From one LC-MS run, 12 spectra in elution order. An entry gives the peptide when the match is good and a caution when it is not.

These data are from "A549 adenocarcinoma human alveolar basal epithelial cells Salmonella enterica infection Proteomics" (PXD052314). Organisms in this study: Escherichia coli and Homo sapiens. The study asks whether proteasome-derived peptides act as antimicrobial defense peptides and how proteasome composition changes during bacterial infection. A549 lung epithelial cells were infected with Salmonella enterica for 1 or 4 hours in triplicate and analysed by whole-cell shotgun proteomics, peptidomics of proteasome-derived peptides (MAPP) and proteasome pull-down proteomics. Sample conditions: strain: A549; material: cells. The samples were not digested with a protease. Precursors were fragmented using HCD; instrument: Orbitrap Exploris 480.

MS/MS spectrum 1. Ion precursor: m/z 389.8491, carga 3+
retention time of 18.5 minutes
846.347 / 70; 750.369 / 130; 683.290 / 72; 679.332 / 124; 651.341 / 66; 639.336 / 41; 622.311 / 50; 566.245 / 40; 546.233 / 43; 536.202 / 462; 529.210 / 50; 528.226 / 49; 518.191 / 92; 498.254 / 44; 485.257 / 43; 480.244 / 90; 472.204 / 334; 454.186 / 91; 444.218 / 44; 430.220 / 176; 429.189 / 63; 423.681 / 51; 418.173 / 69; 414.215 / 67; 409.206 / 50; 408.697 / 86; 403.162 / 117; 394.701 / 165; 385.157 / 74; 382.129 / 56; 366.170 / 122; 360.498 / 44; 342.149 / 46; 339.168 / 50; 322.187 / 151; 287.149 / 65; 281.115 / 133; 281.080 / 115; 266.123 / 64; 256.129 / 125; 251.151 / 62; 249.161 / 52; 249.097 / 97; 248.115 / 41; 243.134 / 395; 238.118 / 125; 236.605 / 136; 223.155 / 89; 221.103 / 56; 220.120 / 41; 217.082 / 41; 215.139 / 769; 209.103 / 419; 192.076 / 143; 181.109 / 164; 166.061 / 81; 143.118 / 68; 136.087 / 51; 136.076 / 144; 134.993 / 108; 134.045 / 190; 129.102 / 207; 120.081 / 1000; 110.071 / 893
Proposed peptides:
1. AHIYHQHFD | 0.99
Precursor error: -0.2 ppm
Share of listed intensity explained: 47%
Stretches of unproven order: none
Fragment ions:
- 110.071: H immonium
- 120.081: F immonium
- 134.045: y_1
- 136.076: Y immonium
- 181.109: a_2
- 209.103: b_2
- 223.155: internal HI-CO
- 251.151: internal HI
- 266.123: internal HQ
- 281.115: y_2
- 322.187: b_3
- 342.149: y_5^2
- 366.170: y_8^3
- 414.215: internal HIY
- 418.173: y_3
- 423.681: y_6^2
- 429.189: internal YHQ
- 444.218: b_7^2
- 485.257: b_4
- 528.226: y_4-H2O
- 529.210: y_4-NH3
- 546.233: y_4
- 566.245: internal YHQH
- 622.311: b_5
- 683.290: y_5
- 750.369: b_6
- 846.347: y_6

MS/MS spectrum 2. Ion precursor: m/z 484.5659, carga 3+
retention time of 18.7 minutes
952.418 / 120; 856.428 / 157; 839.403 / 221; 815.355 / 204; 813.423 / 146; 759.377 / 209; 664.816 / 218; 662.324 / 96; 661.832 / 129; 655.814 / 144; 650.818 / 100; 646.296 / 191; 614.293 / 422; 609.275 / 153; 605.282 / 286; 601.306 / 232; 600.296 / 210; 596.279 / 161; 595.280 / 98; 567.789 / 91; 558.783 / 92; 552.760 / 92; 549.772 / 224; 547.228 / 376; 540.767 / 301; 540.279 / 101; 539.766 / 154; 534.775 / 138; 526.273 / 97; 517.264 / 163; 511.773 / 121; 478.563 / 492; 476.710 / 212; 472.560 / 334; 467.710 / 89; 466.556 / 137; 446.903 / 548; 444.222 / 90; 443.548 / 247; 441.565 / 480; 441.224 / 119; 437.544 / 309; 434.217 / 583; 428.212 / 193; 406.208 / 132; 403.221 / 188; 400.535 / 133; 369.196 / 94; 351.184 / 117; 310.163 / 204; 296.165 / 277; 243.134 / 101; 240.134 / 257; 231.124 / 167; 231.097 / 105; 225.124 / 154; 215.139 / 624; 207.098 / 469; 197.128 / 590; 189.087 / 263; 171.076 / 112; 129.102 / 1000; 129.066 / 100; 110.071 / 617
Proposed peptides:
1. ELEKHGYKMETS | 0.99
Precursor error: -0.2 ppm
Share of listed intensity explained: 38%
Protein's organism: Homo sapiens
Stretches of unproven order: G6-Y7, K8-M9, T11-S12
Fragment ions:
- 110.071: H immonium
- 189.087: y_2-H2O
- 207.098: y_2
- 215.139: a_2
- 225.124: b_2-H2O
- 243.134: b_2
- 310.163: b_5-H2O^2
- 467.710: y_8-H2O^2
- 476.710: y_8^2
- 478.563: parent-H2O^3
- 540.767: y_9^2
- 549.772: b_9-H2O^2
- 558.783: b_9^2
- 595.280: y_5
- 596.279: y_10-H2O^2
- 605.282: y_10^2
- 614.293: b_10-H2O^2
- 661.832: y_11^2
- 664.816: b_11-H2O^2
- 815.355: y_7
- 839.403: b_7-H2O
- 952.418: y_8

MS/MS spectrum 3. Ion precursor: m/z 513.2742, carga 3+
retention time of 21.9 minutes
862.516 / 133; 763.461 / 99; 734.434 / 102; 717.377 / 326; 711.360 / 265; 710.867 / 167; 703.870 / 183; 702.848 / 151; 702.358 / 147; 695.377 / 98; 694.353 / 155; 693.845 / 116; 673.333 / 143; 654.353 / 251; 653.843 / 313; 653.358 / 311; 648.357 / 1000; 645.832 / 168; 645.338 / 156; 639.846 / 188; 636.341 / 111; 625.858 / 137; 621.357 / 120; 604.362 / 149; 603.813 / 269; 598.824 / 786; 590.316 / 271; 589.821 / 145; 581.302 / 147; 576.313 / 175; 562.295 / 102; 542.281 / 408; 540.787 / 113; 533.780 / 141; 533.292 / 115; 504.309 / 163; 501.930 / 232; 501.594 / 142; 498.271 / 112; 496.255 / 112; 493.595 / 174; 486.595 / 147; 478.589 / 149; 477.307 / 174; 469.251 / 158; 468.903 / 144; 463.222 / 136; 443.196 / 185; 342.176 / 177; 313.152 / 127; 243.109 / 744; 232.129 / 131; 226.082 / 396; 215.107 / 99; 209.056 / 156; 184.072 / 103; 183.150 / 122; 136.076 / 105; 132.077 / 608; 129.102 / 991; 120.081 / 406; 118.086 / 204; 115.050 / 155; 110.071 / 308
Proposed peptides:
1. NQVIHRDIKSDNV | 0.90
Precursor error: -0.1 ppm
Share of listed intensity explained: 38%
Protein's organism: Homo sapiens
Stretches of unproven order: N1-Q2, H5-D11
Fragment ions:
- 110.071: H immonium
- 118.086: y_1
- 226.082: b_2-NH3
- 232.129: y_2
- 243.109: b_2
- 342.176: b_3
- 542.281: y_9^2
- 589.821: y_10-H2O^2
- 598.824: y_10^2
- 639.846: y_11-NH3^2
- 645.338: b_11-NH3^2
- 648.357: y_11^2
- 653.843: b_11^2
- 702.358: b_12-NH3^2
- 703.870: y_12-NH3^2
- 710.867: b_12^2

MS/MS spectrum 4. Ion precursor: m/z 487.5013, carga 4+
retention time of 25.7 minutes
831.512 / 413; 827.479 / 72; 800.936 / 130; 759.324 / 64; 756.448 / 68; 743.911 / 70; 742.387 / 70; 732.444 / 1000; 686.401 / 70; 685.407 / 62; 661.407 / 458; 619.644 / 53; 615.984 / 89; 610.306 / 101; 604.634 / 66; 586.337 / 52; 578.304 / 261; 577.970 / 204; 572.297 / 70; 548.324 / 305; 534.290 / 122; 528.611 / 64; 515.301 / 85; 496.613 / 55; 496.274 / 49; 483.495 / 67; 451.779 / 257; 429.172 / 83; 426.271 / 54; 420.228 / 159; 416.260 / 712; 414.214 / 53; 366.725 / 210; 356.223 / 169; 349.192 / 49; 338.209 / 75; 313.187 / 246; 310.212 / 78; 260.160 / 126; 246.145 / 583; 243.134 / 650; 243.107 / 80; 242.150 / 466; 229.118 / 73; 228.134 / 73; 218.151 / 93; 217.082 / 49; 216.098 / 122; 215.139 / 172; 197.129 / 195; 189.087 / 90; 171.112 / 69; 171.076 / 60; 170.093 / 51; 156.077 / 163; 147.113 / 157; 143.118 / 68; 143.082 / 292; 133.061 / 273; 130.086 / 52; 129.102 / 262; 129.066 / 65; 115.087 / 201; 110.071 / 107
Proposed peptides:
1. TNMNDFKRVVGKKGESH | 0.90
Precursor error: -1.6 ppm
Share of listed intensity explained: 15%
Protein's organism: Homo sapiens
Stretches of unproven order: F6-V10, G11-K13, G14-E15
Fragment ions:
- 110.071: H immonium
- 156.077: y_1
- 216.098: b_2
- 243.107: y_2
- 429.172: y_4
- 496.274: y_13^3
- 496.613: y_13^3 isotope
- 534.290: y_14^3
- 577.970: y_15^3
- 578.304: y_15^3 isotope
- 615.984: y_16^3
- 686.401: y_12^2
- 742.387: y_7
- 743.911: y_13^2
- 800.936: y_14^2

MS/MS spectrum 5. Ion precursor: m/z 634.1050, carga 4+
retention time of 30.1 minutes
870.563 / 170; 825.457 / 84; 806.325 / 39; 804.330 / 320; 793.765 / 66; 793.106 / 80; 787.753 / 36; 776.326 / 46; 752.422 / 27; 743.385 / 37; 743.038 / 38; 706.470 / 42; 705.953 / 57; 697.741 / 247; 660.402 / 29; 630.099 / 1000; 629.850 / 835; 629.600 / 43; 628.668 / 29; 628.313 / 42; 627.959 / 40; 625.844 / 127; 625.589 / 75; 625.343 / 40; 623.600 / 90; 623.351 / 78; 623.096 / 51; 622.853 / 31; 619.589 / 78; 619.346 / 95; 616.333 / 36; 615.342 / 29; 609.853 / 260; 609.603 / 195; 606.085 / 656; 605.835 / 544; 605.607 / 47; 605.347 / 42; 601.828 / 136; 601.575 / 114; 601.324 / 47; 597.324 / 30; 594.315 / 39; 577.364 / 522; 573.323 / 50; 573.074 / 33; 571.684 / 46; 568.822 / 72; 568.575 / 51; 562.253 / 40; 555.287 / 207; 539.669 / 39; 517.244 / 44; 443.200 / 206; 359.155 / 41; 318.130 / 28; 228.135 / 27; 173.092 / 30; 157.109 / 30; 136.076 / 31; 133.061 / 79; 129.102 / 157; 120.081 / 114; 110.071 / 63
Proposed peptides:
1. RNGDTMEYRKKQRPLKIRML | 0.90
Precursor error: +0.6 ppm
Share of listed intensity explained: 47%
Protein's organism: Homo sapiens
Stretches of unproven order: N2-D4, T5-E7, Y8-R9, K10-R13, P14-L20
Fragment ions:
- 136.076: Y immonium
- 443.200: b_4
- 555.287: b_13^3
- 562.253: b_9^2
- 577.364: y_13^3
- 629.600: parent-H2O^4
- 629.850: parent-NH3^4
- 630.099: parent-NH3^4 isotope
- 697.741: y_16^3
- 705.953: y_11^2
- 793.106: y_19^3
- 804.330: b_7
- 870.563: y_7

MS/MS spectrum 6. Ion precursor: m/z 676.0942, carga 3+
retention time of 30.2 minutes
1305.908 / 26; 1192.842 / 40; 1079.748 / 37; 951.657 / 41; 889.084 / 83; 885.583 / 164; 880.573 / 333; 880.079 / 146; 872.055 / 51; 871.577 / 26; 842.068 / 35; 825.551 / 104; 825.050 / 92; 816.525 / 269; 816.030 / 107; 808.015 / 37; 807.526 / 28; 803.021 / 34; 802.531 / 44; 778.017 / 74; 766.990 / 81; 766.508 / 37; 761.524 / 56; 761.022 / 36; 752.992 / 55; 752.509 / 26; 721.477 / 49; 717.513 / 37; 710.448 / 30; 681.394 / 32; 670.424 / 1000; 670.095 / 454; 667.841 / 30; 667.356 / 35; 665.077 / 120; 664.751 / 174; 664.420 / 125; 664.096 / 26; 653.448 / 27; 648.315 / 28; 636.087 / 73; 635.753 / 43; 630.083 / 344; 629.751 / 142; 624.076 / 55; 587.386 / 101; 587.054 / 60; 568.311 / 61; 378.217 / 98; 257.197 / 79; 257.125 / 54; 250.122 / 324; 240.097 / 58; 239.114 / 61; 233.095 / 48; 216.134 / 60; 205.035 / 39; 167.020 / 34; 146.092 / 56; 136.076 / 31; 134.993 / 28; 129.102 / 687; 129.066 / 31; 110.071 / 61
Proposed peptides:
1. QQSKILKVIRKNLVKKC | 0.45
2. QQSKILKVIRKNIVKKC | 0.45
Leucine and isoleucine cannot be told apart here.
Fragment ions, taking the likeliest candidate:
- 216.134: internal SK
- 233.095: y_2-NH3
- 239.114: b_2-H2O
- 240.097: b_2-NH3
- 250.122: y_2
- 257.125: b_2
- 257.197: internal KK
- 378.217: y_3
- 568.311: b_5-NH3
- 670.095: parent-H2O^3
- 670.424: parent-NH3^3
- 681.394: b_6-NH3
- 710.448: b_12-NH3^2
- 721.477: y_12^2
- 766.990: b_13-NH3^2
- 778.017: y_13^2
- 816.030: b_14-H2O^2
- 816.525: b_14-NH3^2
- 842.068: y_14^2
- 880.079: b_15-H2O^2
- 880.573: b_15-NH3^2
- 885.583: y_15^2
- 889.084: b_15^2

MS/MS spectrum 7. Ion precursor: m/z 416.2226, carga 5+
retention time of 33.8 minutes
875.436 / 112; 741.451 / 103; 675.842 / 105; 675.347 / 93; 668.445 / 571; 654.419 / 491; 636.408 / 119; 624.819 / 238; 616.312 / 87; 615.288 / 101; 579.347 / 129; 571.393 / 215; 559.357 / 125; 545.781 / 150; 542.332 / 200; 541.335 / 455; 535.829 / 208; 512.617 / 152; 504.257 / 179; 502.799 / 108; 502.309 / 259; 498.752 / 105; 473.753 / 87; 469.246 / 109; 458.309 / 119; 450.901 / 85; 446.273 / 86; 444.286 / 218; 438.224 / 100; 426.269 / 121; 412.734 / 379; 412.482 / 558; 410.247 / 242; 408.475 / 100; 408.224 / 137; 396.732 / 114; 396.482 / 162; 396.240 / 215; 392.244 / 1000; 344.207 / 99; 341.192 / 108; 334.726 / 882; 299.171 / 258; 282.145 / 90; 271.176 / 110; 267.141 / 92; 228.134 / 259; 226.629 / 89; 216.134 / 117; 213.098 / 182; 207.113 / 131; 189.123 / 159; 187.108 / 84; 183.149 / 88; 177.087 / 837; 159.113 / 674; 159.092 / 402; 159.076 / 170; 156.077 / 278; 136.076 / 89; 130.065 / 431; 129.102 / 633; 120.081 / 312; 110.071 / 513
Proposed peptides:
1. SVKLNWTGTSKSGVQYKGH | 0.99
Precursor error: +0.7 ppm
Share of listed intensity explained: 24%
Protein's organism: Homo sapiens
Stretches of unproven order: S1-V2, K3-N5, G8-T9, S10-K11, S12-Q15
Fragment ions:
- 110.071: H immonium
- 136.076: Y immonium
- 156.077: y_1
- 159.092: W immonium
- 159.113: a_2
- 187.108: b_2
- 213.098: y_2
- 341.192: y_3
- 438.224: y_8^2
- 504.257: y_4
- 542.332: b_5
- 545.781: y_10^2
- 615.288: y_5-NH3
- 616.312: y_12-NH3^2
- 624.819: y_12^2
- 675.347: y_13^2
- 875.436: y_8

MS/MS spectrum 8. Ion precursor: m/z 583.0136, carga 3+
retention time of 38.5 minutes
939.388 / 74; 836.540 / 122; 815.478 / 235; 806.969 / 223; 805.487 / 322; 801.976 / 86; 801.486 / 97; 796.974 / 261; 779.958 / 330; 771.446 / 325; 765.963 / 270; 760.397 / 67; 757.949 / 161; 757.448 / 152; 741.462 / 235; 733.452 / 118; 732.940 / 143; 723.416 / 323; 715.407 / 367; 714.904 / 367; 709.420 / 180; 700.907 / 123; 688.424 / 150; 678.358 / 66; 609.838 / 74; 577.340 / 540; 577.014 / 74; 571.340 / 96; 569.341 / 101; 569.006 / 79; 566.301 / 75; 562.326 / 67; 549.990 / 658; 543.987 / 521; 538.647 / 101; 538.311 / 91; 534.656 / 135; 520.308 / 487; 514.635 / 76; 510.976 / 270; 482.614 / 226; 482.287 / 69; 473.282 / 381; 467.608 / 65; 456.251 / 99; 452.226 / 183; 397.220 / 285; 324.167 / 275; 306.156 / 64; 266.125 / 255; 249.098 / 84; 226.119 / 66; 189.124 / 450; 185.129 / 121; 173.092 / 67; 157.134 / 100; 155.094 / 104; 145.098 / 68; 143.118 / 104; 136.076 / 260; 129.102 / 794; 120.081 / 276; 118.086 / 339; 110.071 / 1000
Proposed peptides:
1. HQVARYRPRAPIIAV | 0.90
Precursor error: +1.4 ppm
Share of listed intensity explained: 48%
Protein's organism: Homo sapiens
Stretches of unproven order: V3-R7, P8-I12
Fragment ions:
- 110.071: H immonium
- 118.086: y_1
- 136.076: Y immonium
- 157.134: internal IA-CO
- 185.129: internal IA
- 189.124: y_2
- 249.098: b_2-NH3
- 266.125: b_2
- 456.251: b_7^2
- 577.014: parent-H2O^3
- 577.340: parent-NH3^3
- 609.838: b_10-NH3^2
- 714.904: b_12-NH3^2
- 715.407: b_12-NH3^2 isotope
- 723.416: b_12^2
- 732.940: y_13-NH3^2
- 741.462: y_13^2
- 771.446: b_13-NH3^2
- 779.958: b_13^2
- 796.974: y_14-NH3^2
- 805.487: y_14^2
- 806.969: b_14-NH3^2
- 815.478: b_14^2
- 836.540: y_8

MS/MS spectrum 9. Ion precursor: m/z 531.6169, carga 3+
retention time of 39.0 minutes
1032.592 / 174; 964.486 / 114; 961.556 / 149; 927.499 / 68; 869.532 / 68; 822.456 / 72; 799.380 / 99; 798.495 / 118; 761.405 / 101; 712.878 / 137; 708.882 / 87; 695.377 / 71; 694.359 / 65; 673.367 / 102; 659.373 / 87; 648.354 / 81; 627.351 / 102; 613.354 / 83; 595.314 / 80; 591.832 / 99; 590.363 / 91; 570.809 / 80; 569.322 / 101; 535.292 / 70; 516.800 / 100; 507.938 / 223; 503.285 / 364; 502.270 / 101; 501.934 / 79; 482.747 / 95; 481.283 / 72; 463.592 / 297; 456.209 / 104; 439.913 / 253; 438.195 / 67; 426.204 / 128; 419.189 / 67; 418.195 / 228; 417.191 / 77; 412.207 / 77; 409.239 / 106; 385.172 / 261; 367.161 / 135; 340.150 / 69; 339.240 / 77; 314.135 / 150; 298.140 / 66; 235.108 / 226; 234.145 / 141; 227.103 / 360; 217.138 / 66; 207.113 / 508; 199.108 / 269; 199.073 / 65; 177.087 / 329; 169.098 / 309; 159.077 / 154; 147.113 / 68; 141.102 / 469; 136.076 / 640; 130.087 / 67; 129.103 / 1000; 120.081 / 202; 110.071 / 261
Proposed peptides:
1. APESAPLKSKMIYAS | 0.99
Precursor error: +0.6 ppm
Share of listed intensity explained: 36%
Stretches of unproven order: P6-L7, K8-M11, A14-S15
Fragment ions:
- 136.076: Y immonium
- 141.102: a_2
- 159.077: y_2-H2O
- 169.098: b_2
- 177.087: y_2
- 298.140: b_3
- 314.135: internal PES
- 339.240: internal PLK
- 340.150: y_3
- 367.161: b_4-H2O
- 385.172: b_4
- 438.195: b_5-H2O
- 456.209: b_5
- 507.938: y_14^3
- 569.322: y_10^2
- 570.809: b_11^2
- 627.351: b_12^2
- 648.354: y_12^2
- 694.359: y_6-H2O
- 708.882: b_13^2
- 712.878: y_13^2
- 761.405: y_14^2
- 927.499: y_8

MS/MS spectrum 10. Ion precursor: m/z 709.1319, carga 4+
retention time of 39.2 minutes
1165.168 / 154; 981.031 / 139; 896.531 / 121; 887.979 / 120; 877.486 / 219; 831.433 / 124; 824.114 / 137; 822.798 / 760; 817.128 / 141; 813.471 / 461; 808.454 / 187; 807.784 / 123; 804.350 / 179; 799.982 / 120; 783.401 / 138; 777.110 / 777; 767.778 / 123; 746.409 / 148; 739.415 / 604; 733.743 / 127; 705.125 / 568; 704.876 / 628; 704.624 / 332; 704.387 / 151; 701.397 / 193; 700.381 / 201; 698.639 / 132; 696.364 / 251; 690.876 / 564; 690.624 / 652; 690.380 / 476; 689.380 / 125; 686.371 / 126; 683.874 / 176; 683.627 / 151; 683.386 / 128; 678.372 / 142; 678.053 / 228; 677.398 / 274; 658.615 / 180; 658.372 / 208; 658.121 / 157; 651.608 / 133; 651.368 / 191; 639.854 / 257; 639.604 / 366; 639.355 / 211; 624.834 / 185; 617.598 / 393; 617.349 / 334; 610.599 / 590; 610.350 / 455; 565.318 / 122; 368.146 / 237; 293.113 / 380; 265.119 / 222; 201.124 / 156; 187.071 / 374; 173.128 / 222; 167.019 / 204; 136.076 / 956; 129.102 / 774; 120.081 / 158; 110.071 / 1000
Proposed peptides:
1. MIRTMLQGKLHRVKVTHADLHYEG | 0.90
Precursor error: -0.7 ppm
Share of listed intensity explained: 40%
Protein's organism: Escherichia coli
Stretches of unproven order: M1-R3, T4-L6, Q7-K9, H11-V15, T16-H17, A18-D19, Y22-G24
Fragment ions:
- 110.071: H immonium
- 136.076: Y immonium
- 187.071: y_2-H2O
- 201.124: b_3^2
- 368.146: y_3
- 677.398: b_17^3
- 704.624: parent-H2O^4
- 704.876: parent-NH3^4
- 705.125: parent-NH3^4 isotope
- 739.415: b_19^3
- 746.409: b_6
- 777.110: b_20^3
- 804.350: y_7
- 822.798: b_21^3
- 831.433: y_14^2
- 887.979: y_15^2
- 896.531: b_15^2
- 1165.168: b_20^2

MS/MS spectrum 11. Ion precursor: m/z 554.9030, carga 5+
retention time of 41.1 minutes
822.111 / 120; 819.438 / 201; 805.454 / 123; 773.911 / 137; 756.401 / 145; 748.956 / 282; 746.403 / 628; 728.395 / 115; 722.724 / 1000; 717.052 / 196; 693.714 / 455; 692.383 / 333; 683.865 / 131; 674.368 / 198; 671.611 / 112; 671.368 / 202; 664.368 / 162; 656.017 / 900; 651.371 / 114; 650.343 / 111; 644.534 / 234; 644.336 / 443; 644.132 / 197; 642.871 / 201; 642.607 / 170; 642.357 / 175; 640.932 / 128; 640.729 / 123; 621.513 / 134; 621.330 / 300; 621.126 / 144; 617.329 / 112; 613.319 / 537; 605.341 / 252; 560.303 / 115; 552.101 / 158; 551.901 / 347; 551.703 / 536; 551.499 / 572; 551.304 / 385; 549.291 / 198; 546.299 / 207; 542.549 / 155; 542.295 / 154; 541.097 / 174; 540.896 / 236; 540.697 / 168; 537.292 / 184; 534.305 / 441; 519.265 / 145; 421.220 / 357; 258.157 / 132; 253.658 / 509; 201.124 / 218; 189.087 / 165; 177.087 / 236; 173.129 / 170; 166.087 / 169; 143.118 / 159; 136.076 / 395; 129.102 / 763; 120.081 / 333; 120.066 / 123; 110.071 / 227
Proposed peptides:
1. TRYIASLKQRYTQSNGRRPFGISA | 0.90
Precursor error: -0.0 ppm
Share of listed intensity explained: 49%
Protein's organism: Homo sapiens
Stretches of unproven order: T1-R2, Q9-I22, S23-A24
Fragment ions:
- 120.081: F immonium
- 136.076: Y immonium
- 173.129: internal SL-CO
- 177.087: y_2
- 201.124: internal SL
- 258.157: b_2
- 421.220: b_3
- 534.305: b_4
- 551.304: parent-H2O^5
- 551.499: parent-NH3^5
- 551.703: parent-NH3^5 isotope
- 551.901: parent-NH3^5 2nd isotope
- 552.101: parent-NH3^5 3rd isotope
- 605.341: b_5
- 613.319: y_16^3
- 656.017: y_17^3
- 674.368: b_6-H2O
- 693.714: y_18^3
- 722.724: y_19^3
- 746.403: y_20^3
- 805.454: b_7

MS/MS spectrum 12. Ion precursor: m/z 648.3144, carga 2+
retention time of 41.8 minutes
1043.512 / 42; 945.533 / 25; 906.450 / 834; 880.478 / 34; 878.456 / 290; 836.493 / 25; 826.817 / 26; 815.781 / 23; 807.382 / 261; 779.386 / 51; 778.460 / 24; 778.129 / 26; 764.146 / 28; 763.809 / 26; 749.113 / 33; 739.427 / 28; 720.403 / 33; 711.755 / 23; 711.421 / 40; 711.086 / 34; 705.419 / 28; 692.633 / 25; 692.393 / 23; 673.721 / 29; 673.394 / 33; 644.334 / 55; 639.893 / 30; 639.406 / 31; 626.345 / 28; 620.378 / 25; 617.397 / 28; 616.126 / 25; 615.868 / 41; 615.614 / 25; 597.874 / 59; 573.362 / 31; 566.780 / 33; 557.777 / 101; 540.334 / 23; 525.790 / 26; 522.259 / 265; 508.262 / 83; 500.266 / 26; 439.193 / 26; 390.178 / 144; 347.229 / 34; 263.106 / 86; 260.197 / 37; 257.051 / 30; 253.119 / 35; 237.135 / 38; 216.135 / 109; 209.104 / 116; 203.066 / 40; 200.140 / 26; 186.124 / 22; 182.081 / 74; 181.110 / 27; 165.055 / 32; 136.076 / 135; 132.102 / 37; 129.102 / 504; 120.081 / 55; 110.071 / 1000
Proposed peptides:
1. ADRVAMYVHAY | 0.90
Precursor error: +1.1 ppm
Share of listed intensity explained: 61%
Protein's organism: Homo sapiens
Stretches of unproven order: A1-Y7
Fragment ions:
- 110.071: H immonium
- 136.076: Y immonium
- 181.110: internal HA-CO
- 182.081: y_1
- 209.104: internal HA
- 237.135: internal VH
- 253.119: y_2
- 390.178: y_3
- 522.259: b_9^2
- 557.777: b_10^2
- 779.386: a_7
- 807.382: b_7
- 878.456: a_8
- 906.450: b_8
- 1043.512: b_9